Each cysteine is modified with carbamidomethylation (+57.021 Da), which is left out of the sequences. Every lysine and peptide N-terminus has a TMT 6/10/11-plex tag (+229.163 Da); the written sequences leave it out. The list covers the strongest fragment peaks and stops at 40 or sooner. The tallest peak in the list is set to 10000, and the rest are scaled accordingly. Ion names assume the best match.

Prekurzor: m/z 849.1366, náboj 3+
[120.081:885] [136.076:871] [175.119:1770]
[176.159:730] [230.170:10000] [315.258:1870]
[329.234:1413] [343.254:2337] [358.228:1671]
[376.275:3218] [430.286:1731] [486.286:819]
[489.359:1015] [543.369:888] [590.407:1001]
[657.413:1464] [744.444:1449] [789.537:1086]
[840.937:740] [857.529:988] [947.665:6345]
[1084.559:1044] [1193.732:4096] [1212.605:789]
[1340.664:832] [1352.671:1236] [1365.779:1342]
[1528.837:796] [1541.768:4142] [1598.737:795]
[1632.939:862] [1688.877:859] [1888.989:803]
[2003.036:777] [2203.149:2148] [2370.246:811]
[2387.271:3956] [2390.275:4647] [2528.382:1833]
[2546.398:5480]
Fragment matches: imm Y (136.08), whole tag (230.17), a1 (315.26), b1 (343.25), y1 (376.28), b2 (430.29), y2 (489.36), b3 (543.37), y3 (590.41), b4 (657.41), b5 (744.44), b6 (857.53), y4 (947.67), y6 (1193.73), b10 (1352.67), y8 (1365.78), y9 (1528.84), b12 (1598.74), y10 (1688.88), y12 (1888.99), y13 (2003.04), y15 (2203.15)
Best candidate: ISLNSLCYGDMDKTIK, 0.99
Modified residues: only the fixed ones
Mass error: -0.8 ppm
Backbone bonds with an ion: 13 of 15
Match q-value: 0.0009
Source protein: Copine-3 (CPNE3, O75131)
Protein positions: 196-211
Precursor neutral mass: 2544.388 Da
Stretches of unproven order: G9-D10, M11-D12

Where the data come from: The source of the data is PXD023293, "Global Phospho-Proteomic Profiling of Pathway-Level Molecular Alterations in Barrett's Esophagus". The biological material was derived from Homo sapiens. The sample: material: esophageal biopsy; multiplexed: Barrett's esophagus, paired adjacent normal and non-Barrett's control biopsies. Proteolysis: trypsin. The measurements were made on Q Exactive HF-X. Multiply charged fragments may be listed at their singly charged m/z, since the data were charge-deconvoluted.